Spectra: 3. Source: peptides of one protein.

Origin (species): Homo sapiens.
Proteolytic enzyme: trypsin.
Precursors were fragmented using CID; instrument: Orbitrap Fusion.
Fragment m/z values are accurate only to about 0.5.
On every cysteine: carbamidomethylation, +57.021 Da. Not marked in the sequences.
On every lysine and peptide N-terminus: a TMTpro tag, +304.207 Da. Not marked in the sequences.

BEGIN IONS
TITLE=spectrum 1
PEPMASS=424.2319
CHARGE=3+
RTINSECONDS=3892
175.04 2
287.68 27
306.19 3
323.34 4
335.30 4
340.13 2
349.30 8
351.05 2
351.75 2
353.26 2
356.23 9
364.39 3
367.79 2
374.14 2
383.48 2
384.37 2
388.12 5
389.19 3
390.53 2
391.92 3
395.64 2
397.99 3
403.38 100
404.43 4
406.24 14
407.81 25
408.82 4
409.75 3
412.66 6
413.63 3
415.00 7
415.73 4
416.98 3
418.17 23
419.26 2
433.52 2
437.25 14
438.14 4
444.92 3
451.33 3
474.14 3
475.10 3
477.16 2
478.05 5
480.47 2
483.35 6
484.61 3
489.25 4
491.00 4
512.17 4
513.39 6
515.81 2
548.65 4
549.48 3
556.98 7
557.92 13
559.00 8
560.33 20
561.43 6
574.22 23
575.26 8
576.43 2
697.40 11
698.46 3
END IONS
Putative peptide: IAAHHMMR
Reliability: high, 99%
Marked peaks: 175.04: y1, 306.19: y2, 437.25: y3, 574.22: y4, 287.68: y4^2+, 356.23: y5^2+, 489.25: b2, 560.33: b3, 697.40: b4, 438.14: y3 13C, 561.43: b3 13C, 575.26: y4 13C, 698.46: b4 13C

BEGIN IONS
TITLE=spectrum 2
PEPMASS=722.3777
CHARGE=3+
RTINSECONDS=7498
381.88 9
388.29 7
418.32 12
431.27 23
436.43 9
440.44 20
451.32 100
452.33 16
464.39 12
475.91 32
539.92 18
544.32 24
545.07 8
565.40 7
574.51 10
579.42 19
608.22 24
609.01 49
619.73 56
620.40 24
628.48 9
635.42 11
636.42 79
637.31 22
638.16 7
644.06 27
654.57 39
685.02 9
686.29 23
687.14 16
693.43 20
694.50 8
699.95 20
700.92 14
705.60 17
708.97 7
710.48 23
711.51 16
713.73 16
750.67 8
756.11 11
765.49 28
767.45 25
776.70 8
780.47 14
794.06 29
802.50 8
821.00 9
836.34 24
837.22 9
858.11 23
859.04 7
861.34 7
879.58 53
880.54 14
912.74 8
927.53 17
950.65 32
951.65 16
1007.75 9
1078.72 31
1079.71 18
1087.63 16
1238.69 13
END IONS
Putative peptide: LFQSVAQCCMGQK
Reliability: high, 99%
Marked peaks: 451.32: y1, 579.42: y2, 636.42: y3, 767.45: y4, 927.53: y5, 464.39: y5^2+, 1087.63: y6, 544.32: y6^2+, 608.22: y7^2+, 644.06: y8^2+, 418.32: b1, 565.40: b2, 780.47: b4, 879.58: b5, 950.65: b6, 475.91: b6^2+, 1078.72: b7, 539.92: b7^2+, 1238.69: b8, 619.73: b8^2+, 699.95: b9^2+, 765.49: b10^2+, 794.06: b11^2+, 858.11: b12^2+, 693.43: b3 or y9^2+, 452.33: y1 13C, 637.31: y3 13C, 880.54: b5 13C, 951.65: b6 13C, 1079.71: b7 13C

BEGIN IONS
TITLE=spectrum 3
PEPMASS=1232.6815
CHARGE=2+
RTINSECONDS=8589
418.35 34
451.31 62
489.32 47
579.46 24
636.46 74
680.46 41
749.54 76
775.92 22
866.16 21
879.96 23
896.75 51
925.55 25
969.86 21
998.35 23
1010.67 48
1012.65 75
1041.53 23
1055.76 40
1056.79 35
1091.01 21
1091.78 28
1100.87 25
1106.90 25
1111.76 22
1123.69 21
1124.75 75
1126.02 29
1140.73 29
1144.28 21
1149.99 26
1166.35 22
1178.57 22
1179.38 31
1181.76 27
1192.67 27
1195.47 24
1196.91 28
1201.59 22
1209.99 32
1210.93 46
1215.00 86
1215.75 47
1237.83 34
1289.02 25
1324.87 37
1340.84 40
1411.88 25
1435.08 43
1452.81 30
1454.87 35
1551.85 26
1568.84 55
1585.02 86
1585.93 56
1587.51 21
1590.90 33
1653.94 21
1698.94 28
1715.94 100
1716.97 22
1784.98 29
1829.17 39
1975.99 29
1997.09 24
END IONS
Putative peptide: IAFIFNNLSQSNMTQK
Reliability: high, 99%
Marked peaks: 451.31: y1, 579.46: y2, 680.46: y3, 925.55: y5, 1012.65: y6, 1140.73: y7, 1340.84: y9, 1454.87: y10, 1568.84: y11, 1715.94: y12, 1829.17: y13, 1975.99: y14, 418.35: b1, 489.32: b2, 636.46: b3, 749.54: b4, 896.75: b5, 1010.67: b6, 1124.75: b7, 1237.83: b8, 1324.87: b9, 1452.81: b10, 1653.94: b12, 1784.98: b13, 1123.69: y7-NH3, 1551.85: y11-NH3, 775.92: y11-H2O^2+, 1698.94: y12-NH3, 1997.09: b15-NH3, 1716.97: y12 13C

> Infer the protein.
CCR4-NOT transcription complex subunit 1 (CNOT1, A5YKK6).